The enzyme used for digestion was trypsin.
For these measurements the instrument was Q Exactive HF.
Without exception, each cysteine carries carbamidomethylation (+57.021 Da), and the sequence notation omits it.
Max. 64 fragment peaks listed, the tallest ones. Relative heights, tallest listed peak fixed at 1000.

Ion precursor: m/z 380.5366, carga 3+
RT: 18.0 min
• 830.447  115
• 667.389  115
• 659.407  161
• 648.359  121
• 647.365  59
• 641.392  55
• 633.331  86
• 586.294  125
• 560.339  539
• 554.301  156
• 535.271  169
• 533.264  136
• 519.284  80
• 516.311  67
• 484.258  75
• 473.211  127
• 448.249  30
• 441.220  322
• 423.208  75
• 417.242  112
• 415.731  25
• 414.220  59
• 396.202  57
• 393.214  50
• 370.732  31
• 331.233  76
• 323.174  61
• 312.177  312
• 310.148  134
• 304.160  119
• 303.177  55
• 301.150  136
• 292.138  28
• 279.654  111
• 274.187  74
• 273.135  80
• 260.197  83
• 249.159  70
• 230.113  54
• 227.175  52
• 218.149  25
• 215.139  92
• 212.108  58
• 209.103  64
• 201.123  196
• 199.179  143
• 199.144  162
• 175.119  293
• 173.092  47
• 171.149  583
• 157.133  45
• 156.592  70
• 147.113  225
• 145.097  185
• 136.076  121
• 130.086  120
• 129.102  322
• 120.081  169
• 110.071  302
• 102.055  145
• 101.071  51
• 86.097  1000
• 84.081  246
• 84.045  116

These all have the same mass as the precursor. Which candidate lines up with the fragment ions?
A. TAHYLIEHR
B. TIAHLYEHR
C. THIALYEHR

Answer: A, TAHYLIEHR. b and y ion matches: 13 for A, 5 for B and 4 for C.

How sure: 0.99
Fragment matches: 84.045 (immonium E-H2O), 86.097 (immonium L/I), 102.055 (immonium E), 110.071 (immonium H), 136.076 (immonium Y), 145.097 (a2), 156.592 (y2^2+), 173.092 (b2), 175.119 (y1), 199.179 (internal LI-CO), 209.103 (internal AH), 212.108 (y3-H2O^2+), 227.175 (internal LI), 292.138 (b3-H2O), 310.148 (b3), 312.177 (y2), 323.174 (y7^3+), 415.731 (y6^2+), 423.208 (y3-H2O), 441.220 (y3), 473.211 (b4), 484.258 (y7^2+), 519.284 (internal YLIE), 554.301 (y4), 586.294 (b5), 667.389 (y5), 830.447 (y6)